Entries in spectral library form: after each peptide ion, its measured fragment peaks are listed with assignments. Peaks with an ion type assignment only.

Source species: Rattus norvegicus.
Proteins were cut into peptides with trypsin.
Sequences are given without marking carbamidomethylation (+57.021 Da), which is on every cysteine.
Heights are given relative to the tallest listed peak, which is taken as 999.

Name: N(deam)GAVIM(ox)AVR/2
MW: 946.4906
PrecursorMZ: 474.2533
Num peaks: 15
145.061 311 a2
158.092 97 y1-NH3
173.056 999 b2
175.119 449 y1
216.098 267 a3
228.135 70 internal GAV
244.093 768 b3
345.225 205 y3
428.262 471 y4-CH4SO
492.260 271 y4
541.346 866 y5-CH4SO
605.344 395 y5
640.414 396 y6-CH4SO
704.413 97 y6
711.450 81 y7-CH4SO
Conf.: 0.98

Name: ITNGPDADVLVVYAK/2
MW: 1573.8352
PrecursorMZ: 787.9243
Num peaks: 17
129.102 803 y1-H2O
130.086 625 y1-NH3
136.076 787 immonium Y
147.113 779 y1
187.144 784 a2
197.129 205 b2-H2O
213.087 509 internal PD
215.139 604 b2
218.150 722 y2
273.119 394 internal TNG
381.213 999 y3
399.151 578 internal PDAD
427.257 331 internal DVLV
480.283 944 y4
579.350 430 y5
692.435 570 y6
906.528 518 y8
Conf.: 0.99